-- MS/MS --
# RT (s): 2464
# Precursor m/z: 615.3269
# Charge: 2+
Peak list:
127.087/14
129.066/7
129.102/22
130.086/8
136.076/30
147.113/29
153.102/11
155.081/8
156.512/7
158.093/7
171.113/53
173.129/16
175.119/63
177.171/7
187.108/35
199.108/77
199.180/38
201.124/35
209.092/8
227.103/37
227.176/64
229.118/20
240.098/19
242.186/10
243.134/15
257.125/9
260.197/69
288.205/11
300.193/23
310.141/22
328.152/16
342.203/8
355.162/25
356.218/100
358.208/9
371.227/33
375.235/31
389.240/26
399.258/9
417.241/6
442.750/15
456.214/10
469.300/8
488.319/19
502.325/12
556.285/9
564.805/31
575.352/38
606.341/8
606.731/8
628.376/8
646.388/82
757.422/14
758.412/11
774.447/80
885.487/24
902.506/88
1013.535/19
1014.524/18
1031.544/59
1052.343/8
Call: TPEQQASLSLR
Certainty: confident, 99%
Monoisotopic mass: 1228.6412 Da
Error: -1.6 ppm
Bonds covered: 10 of 10
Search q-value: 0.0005
Protein match: Diphthine--ammonia ligase (PTSG_01523, F2U0L2)
Taxon: Salpingoeca rosetta
Order taken from the database: none
Peaks accounted for:
902.506,y8+
646.388,y6+
774.447,y7+
199.108,b2+
175.119,y1+
1031.544,y9+
171.113,a2+
575.352,y5+
227.103,internal PE
201.124,internal SL
375.235,y3+
564.805,y10++
355.162,internal PEQ
885.487,y8-NH3+
310.141,b3-H2O+
1013.535,y9-H2O+
488.319,y4+
1014.524,y9-NH3+
328.152,b3+
173.129,internal SL-CO
442.750,y8-H2O++
757.422,y7-NH3+
288.205,y2+
456.214,b4+
257.125,internal QQ
358.208,y3-NH3+
556.285,y10-NH3++
209.092,internal PE-H2O
628.376,y6-H2O+
158.093,y1-NH3+

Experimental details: Photoaffinity probe (7.5 µM) labelling with UV crosslinking, then click chemistry to biotin-TAMRA. Streptavidin enrichment with on-bead trypsin/Lys-C digestion, or in-gel digestion. Nano-LC on a 50 cm C18 column, DDA on Q Exactive Plus/HF. The protein sample was treated with trypsin for digestion.